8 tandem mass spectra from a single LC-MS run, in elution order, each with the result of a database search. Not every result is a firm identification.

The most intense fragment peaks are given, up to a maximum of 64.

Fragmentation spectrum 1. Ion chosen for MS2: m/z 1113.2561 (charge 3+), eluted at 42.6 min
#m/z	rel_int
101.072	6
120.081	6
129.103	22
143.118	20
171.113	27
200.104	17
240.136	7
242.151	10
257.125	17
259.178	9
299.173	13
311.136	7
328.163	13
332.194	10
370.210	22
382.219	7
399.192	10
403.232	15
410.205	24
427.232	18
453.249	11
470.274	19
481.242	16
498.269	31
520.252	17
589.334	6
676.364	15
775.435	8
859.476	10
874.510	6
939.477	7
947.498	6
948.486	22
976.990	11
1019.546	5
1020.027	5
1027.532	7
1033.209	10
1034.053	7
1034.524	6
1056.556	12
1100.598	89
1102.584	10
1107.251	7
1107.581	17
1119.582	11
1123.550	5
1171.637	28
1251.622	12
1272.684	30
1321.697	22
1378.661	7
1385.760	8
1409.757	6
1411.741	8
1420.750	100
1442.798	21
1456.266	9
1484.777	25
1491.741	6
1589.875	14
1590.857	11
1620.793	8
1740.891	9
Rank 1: AVAQGAPTPESTFVLEKFGLTAPEVVSSVAGQK plus a sodium ion in place of a proton (+21.982 Da), site not determined
How sure: 0.90
Fragment matches: immonium Q (101.072), immonium F (120.081), y1-H2O+ (129.103), a2+ (143.118), b2+ (171.113), internal-AQ (200.104), b3+ (242.151), internal-AQG (257.125), internal-VAQ (299.173), internal-AQGA (328.163), y3+ (332.194), b4+ (370.210), internal-TAPE (399.192), y4+ (403.232), b5-NH3+ (410.205), b5+ (427.232), a6+ (470.274), b6-NH3+ (481.242), b6+ (498.269), y6+ (589.334), y7+ (676.364), y8+ (775.435), y17++ (859.476), y9+ (874.510), b18-H2O++ (939.477), b18++ (948.486), b19++ (976.990), y31+++ (1056.556), y11+ (1100.598), parent-H2O+++ (1107.251), parent-NH3+++ (1107.581), b22++ (1119.582), y12+ (1171.637), y13+ (1272.684), y25++ (1321.697), b14+ (1378.661), y14+ (1385.760), y27-H2O++ (1411.741), y27++ (1420.750), y15+ (1442.798), y28++ (1456.266), y29++ (1484.777), b15+ (1491.741), y16+ (1589.875), b16+ (1620.793)

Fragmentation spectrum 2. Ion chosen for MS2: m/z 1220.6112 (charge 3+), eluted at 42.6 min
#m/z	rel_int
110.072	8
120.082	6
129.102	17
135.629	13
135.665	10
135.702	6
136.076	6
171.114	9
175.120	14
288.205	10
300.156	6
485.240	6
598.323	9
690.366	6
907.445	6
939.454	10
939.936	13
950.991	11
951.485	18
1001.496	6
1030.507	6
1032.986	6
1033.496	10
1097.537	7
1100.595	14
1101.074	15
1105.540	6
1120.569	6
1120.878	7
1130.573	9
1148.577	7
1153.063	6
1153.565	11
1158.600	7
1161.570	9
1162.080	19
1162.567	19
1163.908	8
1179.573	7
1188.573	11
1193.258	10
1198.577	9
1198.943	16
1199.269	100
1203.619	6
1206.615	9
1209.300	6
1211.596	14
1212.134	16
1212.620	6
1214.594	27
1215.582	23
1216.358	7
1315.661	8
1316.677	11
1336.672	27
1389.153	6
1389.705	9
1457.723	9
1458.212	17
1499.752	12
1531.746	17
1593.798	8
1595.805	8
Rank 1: AVEANIFHM[Oxidation]GEEDLGKHGIGSLPGSLYEAAMELR with an M+2 precursor
How sure: 0.65
Runners-up: AVEANIFH[Oxidation]MGEEDLGKHGIGSLPGSLYEAAMELR with an M+2 precursor (0.25); something else (0.10)
Localization is not certain.
Fragment matches for the first candidate: immonium H (110.072), immonium F (120.082), immonium Y (136.076), b2+ (171.114), y1+ (175.120), y2+ (288.205), b3+ (300.156), b5+ (485.240), b6+ (598.323), y6+ (690.366), y18++ (950.991), y18++ isotope (951.485), b19++ (1032.986), b19++ isotope (1033.496), b22-NH3++ (1153.063), b22-NH3++ isotope (1153.565), b22++ (1161.570), b22++ isotope (1162.080), y12+ (1336.672), y15+ (1593.798)

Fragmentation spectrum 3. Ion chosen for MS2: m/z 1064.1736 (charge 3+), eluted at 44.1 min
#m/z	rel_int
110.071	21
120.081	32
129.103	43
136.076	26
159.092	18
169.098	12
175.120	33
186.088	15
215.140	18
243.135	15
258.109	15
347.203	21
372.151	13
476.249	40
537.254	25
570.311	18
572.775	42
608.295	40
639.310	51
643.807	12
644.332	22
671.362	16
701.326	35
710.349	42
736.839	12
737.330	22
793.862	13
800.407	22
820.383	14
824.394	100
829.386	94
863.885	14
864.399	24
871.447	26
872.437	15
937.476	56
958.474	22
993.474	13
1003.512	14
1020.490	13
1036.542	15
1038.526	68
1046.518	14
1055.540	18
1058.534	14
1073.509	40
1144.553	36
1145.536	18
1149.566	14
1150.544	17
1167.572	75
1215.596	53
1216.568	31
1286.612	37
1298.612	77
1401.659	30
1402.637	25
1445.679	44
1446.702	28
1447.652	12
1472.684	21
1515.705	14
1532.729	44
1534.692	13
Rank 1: RVGAWTEASDAAADANASFMETLNAYETAR with an M+1 precursor
How sure: 0.90
Molecular formula: C135H205N39O49S; Order taken from the database: R1-W5, T28-A29
Fragment matches: immonium F (120.081), immonium Y (136.076), immonium W (159.092), y1+ (175.120), internal-AN (186.088), internal-TL (215.140), internal-DAA (258.109), y3+ (347.203), internal-ADAN (372.151), y4+ (476.249), b10++ (537.254), b5+ (570.311), b11++ (572.775), b12++ (608.295), y5+ (639.310), b13++ (643.807), b6+ (671.362), b14++ (701.326), y6+ (710.349), b15++ (736.839), b16++ (793.862), b7+ (800.407), b17-H2O++ (820.383), y7+ (824.394), b17++ (829.386), b18-H2O++ (863.885), b18-NH3++ (864.399), b8+ (871.447), y8+ (937.476), b9+ (958.474), y9+ (1038.526), b10+ (1073.509), b11+ (1144.553), y10-H2O+ (1149.566), y10-NH3+ (1150.544), y10+ (1167.572), b12+ (1215.596), b13+ (1286.612), y11+ (1298.612), b14+ (1401.659), y12+ (1445.679), b15+ (1472.684), y13-NH3+ (1515.705), y13+ (1532.729)

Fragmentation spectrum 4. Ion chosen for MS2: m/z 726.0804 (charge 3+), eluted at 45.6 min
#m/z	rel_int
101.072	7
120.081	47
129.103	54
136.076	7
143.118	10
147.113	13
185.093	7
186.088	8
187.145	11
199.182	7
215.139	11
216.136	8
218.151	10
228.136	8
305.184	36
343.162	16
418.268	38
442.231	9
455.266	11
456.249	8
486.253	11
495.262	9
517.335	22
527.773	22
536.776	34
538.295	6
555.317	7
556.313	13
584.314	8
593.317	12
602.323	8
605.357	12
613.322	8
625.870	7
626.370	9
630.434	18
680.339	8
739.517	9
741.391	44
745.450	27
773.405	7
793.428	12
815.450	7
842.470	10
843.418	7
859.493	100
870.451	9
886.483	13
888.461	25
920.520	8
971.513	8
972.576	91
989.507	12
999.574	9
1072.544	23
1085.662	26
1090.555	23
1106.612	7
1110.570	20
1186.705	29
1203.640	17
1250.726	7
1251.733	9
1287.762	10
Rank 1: KSPAATGQFTTLLNDLVLSAK with an M+1 precursor
How sure: 0.99
Molecular formula: C97H163N25O31; Order taken from the database: K1-S2, P3-A5, G7-Q8
Fragment matches: immonium Q (101.072), immonium F (120.081), y1-H2O+ (129.103), y1+ (147.113), internal-SP (185.093), internal-GQ (186.088), internal-TL-CO (187.145), internal-TL (215.139), b2+ (216.136), y2+ (218.151), b5++ (228.136), y3+ (305.184), internal-LND (343.162), y4+ (418.268), internal-NDLV (442.231), b5+ (455.266), internal-LLND (456.249), b10-H2O++ (486.253), b10++ (495.262), y5+ (517.335), b11-H2O++ (536.776), b6-H2O+ (538.295), b6+ (556.313), b12-H2O++ (593.317), b12++ (602.323), b8+ (741.391), y7+ (745.450), b15++ (773.405), y8-NH3+ (842.470), y8+ (859.493), b9-H2O+ (870.451), b9+ (888.461), b10-H2O+ (971.513), y9+ (972.576), b10+ (989.507), b11-H2O+ (1072.544), y10+ (1085.662), b11+ (1090.555), y11+ (1186.705), b12+ (1203.640), y12+ (1287.762)

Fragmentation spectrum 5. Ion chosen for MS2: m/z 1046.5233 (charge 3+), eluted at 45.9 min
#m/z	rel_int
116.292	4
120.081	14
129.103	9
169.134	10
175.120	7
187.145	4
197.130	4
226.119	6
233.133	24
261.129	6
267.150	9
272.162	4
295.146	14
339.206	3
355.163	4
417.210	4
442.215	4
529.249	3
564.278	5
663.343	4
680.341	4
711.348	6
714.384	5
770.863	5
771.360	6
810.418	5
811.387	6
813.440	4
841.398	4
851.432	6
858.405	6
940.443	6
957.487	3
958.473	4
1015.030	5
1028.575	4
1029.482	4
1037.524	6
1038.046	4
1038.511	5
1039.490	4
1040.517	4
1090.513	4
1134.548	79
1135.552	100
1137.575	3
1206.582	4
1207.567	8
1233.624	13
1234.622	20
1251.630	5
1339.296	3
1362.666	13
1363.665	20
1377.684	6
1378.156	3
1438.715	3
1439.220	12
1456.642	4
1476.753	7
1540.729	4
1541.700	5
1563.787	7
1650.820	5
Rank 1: M[Oxidation]LPDYPLVLHGASSVPQEFVEMANAYGGK with an M+1 precursor
How sure: 0.40
Runners-up: M[Oxidation]LPDYPLVLHGASSVPQ[Deamidated]EFVEMANAYGGK (0.20); something else (0.40)
The extra dalton could be deamidation or an isotope peak.
Fragment matches for the first candidate: immonium F (120.081), y1-H2O+ (129.103), b2-CH4SO+ (197.130), a2+ (233.133), b2+ (261.129), y7+ (680.341), y14++ (770.863), y14++ isotope (771.360), y8+ (811.387), y9+ (940.443), y10+ (1039.490), parent-NH3+++ (1040.517), y22-NH3++ (1137.575), b11-H2O+ (1234.622), y27++ (1438.715), y27++ isotope (1439.220), y14+ (1540.729)

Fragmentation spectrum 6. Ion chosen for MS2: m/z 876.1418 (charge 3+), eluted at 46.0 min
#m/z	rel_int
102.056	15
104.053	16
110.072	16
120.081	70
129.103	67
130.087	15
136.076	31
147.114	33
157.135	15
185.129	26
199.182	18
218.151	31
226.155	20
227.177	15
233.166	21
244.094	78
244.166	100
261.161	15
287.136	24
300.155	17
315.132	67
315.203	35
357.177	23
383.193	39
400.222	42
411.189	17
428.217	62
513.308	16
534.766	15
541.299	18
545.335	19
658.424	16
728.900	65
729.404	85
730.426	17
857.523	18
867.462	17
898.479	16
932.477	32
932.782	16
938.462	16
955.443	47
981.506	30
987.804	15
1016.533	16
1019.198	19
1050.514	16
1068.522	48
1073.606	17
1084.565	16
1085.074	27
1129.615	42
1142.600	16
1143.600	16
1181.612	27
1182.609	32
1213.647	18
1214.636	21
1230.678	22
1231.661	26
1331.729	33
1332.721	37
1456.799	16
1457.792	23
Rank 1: QGIEVSPDEILITTGSQQALDLVAK with an M+1 precursor
How sure: 0.95
Molecular formula: C114H193N29O41; Order taken from the database: Q1-E4, V5-E9, G15-Q17, Q18-A19, D21-V23
Fragment matches: immonium E (102.056), y1-H2O+ (129.103), y1-NH3+ (130.087), y1+ (147.114), y2+ (218.151), internal-GIE (300.155), a4+ (400.222), b4-NH3+ (411.189), b4+ (428.217), y5+ (545.335), y6+ (658.424), y8+ (857.523), b9+ (955.443), b10-H2O+ (1050.514), b10+ (1068.522), y11+ (1129.615), b11+ (1181.612), b11+ isotope (1182.609), y12-NH3+ (1213.647), y12+ (1230.678), y13+ (1331.729), y13+ isotope (1332.721)

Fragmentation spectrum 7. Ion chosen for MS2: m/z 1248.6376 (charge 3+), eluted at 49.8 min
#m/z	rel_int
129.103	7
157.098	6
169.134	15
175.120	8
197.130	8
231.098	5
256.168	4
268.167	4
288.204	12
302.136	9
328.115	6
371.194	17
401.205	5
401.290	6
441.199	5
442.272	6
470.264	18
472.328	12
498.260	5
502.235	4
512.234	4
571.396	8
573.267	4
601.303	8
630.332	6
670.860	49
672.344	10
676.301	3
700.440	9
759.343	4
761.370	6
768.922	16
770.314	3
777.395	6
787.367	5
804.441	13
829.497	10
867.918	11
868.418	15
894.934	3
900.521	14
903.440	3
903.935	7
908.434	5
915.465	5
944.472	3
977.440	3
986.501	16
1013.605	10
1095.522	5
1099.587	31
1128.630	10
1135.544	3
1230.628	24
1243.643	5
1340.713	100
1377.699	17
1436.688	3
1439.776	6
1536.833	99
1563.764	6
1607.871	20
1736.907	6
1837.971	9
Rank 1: GVVDVMADKALMFGENGAVTEAPVPDDLAEEVAILR with an M+2 precursor
How sure: 0.85
Runners-up: GVVDVMADKALMFGEN[Deamidated]GAVTEAPVPDDLAEEVAILR with an M+1 precursor (0.15)
The extra dalton could be deamidation or an isotope peak.
Molecular formula: C163H265N41O55S2; Order taken from the database: G1-V2, G14-E15, N16-G17, P25-D26, A29-E30
Fragment matches for the first candidate: a2+ (129.103), b2+ (157.098), internal-PV-CO (169.134), y1+ (175.120), internal-PV (197.130), internal-TE (231.098), b3+ (256.168), internal-APV (268.167), y2+ (288.204), internal-TEA (302.136), internal-PDD (328.115), b4+ (371.194), internal-AVTE (401.205), y3+ (401.290), internal-PDDL (441.199), b5+ (470.264), y4+ (472.328), y5+ (571.396), b6+ (601.303), y12++ (670.860), b7+ (672.344), y6+ (700.440), y14++ (768.922), b8+ (787.367), y15++ (804.441), b17++ (867.918), b17++ isotope (868.418), y8+ (900.521), b18++ (903.440), b18++ isotope (903.935), b9+ (915.465), b10+ (986.501), y9+ (1013.605), b11+ (1099.587), y10+ (1128.630), b12+ (1230.628), y12+ (1340.713), b13+ (1377.699), y13+ (1439.776), y14+ (1536.833), b15+ (1563.764), y15+ (1607.871), y16+ (1736.907), y17+ (1837.971)

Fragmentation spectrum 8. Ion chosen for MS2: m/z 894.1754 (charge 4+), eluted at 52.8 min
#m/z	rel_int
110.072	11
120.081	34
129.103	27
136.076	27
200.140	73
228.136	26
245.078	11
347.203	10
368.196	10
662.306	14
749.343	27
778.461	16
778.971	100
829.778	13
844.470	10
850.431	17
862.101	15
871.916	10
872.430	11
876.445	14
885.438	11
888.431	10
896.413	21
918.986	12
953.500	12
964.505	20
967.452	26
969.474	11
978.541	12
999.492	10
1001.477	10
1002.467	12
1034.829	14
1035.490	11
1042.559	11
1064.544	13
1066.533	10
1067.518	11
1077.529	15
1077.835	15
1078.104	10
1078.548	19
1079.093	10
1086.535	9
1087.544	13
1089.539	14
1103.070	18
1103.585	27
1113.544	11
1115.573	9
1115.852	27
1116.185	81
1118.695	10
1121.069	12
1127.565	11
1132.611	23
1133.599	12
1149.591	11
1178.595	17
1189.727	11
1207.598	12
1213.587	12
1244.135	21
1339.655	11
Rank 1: NLDEVEEMGMKAVEYAKDHGLFVAFSAEDATR with an M+1 precursor
How sure: 0.80
Runners-up: N[Deamidated]LDEVEEMGMKAVEYAKDHGLFVAFSAEDATR (0.05)
The extra dalton could be deamidation or an isotope peak.
Fragment matches for the first candidate: immonium H (110.072), immonium F (120.081), immonium Y (136.076), a2+ (200.140), b2+ (228.136), y3+ (347.203), y6+ (662.306), y7+ (749.343), y8+ (896.413), y9+ (967.452), y18++ (999.492), y27+++ (1001.477), y10+ (1066.533), y20++ (1113.544), y30+++ (1115.852), y30+++ isotope (1116.185), y11+ (1213.587)

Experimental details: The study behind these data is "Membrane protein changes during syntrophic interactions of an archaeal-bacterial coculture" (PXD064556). Organisms in this study: Nitratidesulfovibrio vulgaris str. Hildenborough and Methanococcus maripaludis S2. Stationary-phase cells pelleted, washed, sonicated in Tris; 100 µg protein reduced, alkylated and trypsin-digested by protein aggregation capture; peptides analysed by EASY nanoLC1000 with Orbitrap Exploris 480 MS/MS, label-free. Sample details: material: whole cells; medium: CCMA medium, anaerobic, 37 °C; time: stationary phase. The digestion used trypsin. Instrument used: Orbitrap Exploris 480. Fragmentation used: HCD.